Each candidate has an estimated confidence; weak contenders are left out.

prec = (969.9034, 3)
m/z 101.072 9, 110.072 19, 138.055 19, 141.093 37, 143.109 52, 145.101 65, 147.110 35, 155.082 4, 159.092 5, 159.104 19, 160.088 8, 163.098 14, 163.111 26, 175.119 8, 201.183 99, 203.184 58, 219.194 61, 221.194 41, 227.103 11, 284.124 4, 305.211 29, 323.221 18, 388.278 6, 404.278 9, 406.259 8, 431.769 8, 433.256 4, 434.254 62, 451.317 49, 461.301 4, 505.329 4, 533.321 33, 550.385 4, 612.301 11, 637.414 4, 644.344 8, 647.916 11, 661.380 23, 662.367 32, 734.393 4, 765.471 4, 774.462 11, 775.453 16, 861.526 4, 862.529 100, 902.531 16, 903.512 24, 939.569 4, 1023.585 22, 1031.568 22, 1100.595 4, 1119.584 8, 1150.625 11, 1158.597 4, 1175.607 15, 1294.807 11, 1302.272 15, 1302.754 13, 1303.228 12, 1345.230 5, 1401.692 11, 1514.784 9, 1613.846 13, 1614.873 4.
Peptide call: (itraq8)-EVQLQESGPELVK(itraq8)PGASVK(itraq8), 99%
Intensity explained: 39%
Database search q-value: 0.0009
Observed mass: 2906.688 Da
Peak assignments:
101.07 immonium Q
284.12 int GPE
305.21 intact tag
406.26 a1
431.77 y6^2
434.25 b1
451.32 y1
505.33 a2
533.32 b2
550.39 y2
637.41 y3
644.34 b3-NH3
647.92 y7^2
661.38 b3
765.47 y5
774.46 b4
862.53 y6
902.53 b5
1023.59 b13^2
1031.57 b6
1100.60 b7-H2O
1158.60 b8-NH3
1175.61 b8
1294.81 y7
1401.69 b10
1514.78 b11
1613.85 b12

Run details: The protease used was trypsin. Tandem mass spectra were obtained on Q Exactive.